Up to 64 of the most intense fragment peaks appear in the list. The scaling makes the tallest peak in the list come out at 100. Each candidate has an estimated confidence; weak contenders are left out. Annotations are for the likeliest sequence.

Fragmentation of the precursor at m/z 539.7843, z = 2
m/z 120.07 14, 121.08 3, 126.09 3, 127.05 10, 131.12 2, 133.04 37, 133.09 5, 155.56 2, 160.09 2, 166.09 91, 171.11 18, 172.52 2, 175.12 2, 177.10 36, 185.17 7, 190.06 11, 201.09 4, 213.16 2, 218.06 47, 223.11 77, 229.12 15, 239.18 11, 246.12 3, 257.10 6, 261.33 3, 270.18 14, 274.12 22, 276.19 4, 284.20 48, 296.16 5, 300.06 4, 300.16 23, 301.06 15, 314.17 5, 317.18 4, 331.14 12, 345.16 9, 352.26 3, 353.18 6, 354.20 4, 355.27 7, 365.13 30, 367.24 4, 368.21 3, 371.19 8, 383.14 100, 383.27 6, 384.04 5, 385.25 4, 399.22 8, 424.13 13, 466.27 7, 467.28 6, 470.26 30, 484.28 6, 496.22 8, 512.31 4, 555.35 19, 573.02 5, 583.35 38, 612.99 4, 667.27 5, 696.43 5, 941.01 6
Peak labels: 166.09 (y1 +F); 223.11 (y2 +G); 383.14 (y3 +C[+57.0215]); 496.22 (y4 +L); 171.11 (b2 +IG); 284.20 (b3 +L); 383.27 (b4 +V); 512.31 (b5 +E); 583.35 (b6 +A); 696.43 (b7 +L); 365.13 (y3-18); 355.27 (a4); 555.35 (a6); 185.17 (int(LV-28)); 190.06 (int(C[+57.0215]G-28)); 201.09 (int(EA)); 213.16 (int(LV)); 218.06 (int(C[+57.0215]G)); 229.12 (int(VE)); 246.12 (int(LC[+57.0215]-28)); 270.18 (int(GLV)); 274.12 (int(LC[+57.0215])); 296.16 (int(EAL-18)); 300.16 (int(VEA)); 314.17 (int(EAL)); 331.14 (int(LC[+57.0215]G)); 345.16 (int(ALC[+57.0215])); 399.22 (int(GLVE)); 133.04 (C(cam) immonium)
Proposed sequence: IGLVEALC[+57.0215]GF
Match confidence: 99%
Mods: carbamidomethylation on C8; Mass error: +1.1 ppm; Share of listed intensity explained: 73%; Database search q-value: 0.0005; Measured neutral mass: 1077.554 Da; Specificity: one end was not made by the enzyme; Order not shown by the fragments: I1-G2

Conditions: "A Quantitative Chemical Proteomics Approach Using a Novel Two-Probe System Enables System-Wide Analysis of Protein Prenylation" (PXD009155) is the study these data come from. Organisms in this study: Homo sapiens and Mus musculus. Protease used: trypsin. Measured on Q Exactive.